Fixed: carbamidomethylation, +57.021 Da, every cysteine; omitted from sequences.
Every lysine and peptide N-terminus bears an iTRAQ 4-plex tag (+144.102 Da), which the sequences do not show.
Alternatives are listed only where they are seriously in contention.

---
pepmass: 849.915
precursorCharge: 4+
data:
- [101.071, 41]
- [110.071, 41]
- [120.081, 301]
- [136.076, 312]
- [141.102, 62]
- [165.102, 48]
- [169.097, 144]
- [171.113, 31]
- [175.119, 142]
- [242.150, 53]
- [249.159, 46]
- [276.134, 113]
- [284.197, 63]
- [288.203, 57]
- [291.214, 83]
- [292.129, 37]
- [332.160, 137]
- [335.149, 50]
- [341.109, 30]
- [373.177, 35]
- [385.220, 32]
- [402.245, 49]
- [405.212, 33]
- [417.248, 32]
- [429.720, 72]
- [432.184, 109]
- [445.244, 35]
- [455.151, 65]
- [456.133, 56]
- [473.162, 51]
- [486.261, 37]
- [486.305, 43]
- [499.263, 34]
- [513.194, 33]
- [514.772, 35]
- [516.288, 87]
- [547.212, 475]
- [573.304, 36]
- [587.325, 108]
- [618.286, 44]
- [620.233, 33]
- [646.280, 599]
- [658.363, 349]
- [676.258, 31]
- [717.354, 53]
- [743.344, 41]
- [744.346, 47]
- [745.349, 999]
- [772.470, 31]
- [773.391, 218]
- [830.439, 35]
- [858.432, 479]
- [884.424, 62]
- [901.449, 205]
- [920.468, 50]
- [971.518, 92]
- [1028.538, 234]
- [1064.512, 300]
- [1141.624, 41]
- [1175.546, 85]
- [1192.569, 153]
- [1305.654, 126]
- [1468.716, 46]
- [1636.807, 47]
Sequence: DGDDVVIIGLFQGDGDPAYLQYQDAANNLR 99%
Elemental formula: C146[13C]3H226N39[15N]O51
Explained intensity: 87%
Bond coverage: 21 of 29
Observed mass: 3395.631 Da
Order taken from the database: D1-D3, F11-D16, P17-A18
Peaks accounted for: [(101.071, "imm(Q)"), (120.081, "imm(F)"), (136.076, "imm(Y)"), (141.102, "internal PA-CO"), (169.097, "internal PA"), (171.113, "internal IG"), (175.119, "y1"), (242.150, "internal LQ"), (276.134, "internal FQ"), (284.197, "internal IIG"), (288.203, "y2"), (292.129, "internal QY"), (332.160, "internal PAY"), (385.220, "y3-NH3"), (402.245, "y3"), (405.212, "internal YLQ"), (432.184, "b3"), (445.244, "internal PAYL"), (499.263, "y4-NH3"), (516.288, "y4"), (547.212, "b4"), (573.304, "internal PAYLQ"), (587.325, "y5"), (618.286, "a5"), (646.280, "b5"), (658.363, "y6"), (717.354, "a6"), (745.349, "b6"), (773.391, "y7"), (830.439, "a7"), (858.432, "b7"), (884.424, "y8-NH3"), (901.449, "y8"), (971.518, "b8"), (1028.538, "b9"), (1064.512, "y9"), (1141.624, "b10"), (1175.546, "y10-NH3"), (1192.569, "y10"), (1305.654, "y11"), (1468.716, "y12"), (1636.807, "y14")]

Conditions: Biological source: Mus musculus. Sample conditions: material: sperm; itraq mix: Cmtm4 knockout and wild type. The protease used was trypsin. The instrument was Q Exactive.